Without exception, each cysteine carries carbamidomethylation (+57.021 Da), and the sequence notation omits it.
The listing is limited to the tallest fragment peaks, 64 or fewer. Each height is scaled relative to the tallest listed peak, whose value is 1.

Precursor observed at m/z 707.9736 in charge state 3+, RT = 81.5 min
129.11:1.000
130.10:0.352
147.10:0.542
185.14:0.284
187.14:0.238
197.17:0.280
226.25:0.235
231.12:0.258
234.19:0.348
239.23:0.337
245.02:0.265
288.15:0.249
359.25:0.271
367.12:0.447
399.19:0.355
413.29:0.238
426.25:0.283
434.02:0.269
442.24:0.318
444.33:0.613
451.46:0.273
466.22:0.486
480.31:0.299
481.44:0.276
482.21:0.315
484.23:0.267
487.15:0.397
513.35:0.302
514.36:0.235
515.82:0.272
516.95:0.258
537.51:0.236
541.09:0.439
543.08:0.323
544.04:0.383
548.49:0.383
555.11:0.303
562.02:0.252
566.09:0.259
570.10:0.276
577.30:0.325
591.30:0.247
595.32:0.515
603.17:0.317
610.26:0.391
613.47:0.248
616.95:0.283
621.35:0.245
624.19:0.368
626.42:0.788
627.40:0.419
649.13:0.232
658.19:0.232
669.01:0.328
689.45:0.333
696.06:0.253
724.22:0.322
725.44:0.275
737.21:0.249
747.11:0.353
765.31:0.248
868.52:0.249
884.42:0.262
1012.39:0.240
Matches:
- HTQVEEGDDEEELS[Phospho]PLSK (0.99)
Molecular formula: C84H133N22O40P
Theoretical neutral mass: 2120.8787 Da
Matched intensity: 31%
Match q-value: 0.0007
Protein: Membrane-anchored lipid-binding protein YSP2 (YSP2, Q06681)
Protein positions: 346-363
Organism: Saccharomyces cerevisiae
Peaks accounted for:
m/z 129.11: y1-H2O
m/z 626.42: y6-H3PO4 or b11-H2O^2
m/z 444.33: y4
m/z 147.10: y1
m/z 595.32: b5
m/z 466.22: b4
m/z 367.12: b3
m/z 234.19: y2
m/z 239.23: b2
m/z 577.30: b5-H2O
m/z 724.22: y6 or b6
m/z 513.35: y5-H3PO4
m/z 426.25: y4-H2O
m/z 884.42: y8-H3PO4

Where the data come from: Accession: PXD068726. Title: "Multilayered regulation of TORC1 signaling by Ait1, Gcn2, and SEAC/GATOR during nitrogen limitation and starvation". This sample is of Saccharomyces cerevisiae origin. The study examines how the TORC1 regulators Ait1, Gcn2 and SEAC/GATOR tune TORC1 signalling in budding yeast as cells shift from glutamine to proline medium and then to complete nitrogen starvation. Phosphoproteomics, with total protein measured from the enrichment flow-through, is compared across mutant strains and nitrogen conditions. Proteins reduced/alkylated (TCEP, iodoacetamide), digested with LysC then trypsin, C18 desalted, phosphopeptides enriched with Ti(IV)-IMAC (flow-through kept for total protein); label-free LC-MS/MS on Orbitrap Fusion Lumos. The proteins were cleaved with trypsin. The experiment used Orbitrap Fusion Lumos as its mass spectrometer. Fragment m/z values are accurate only to about 0.5.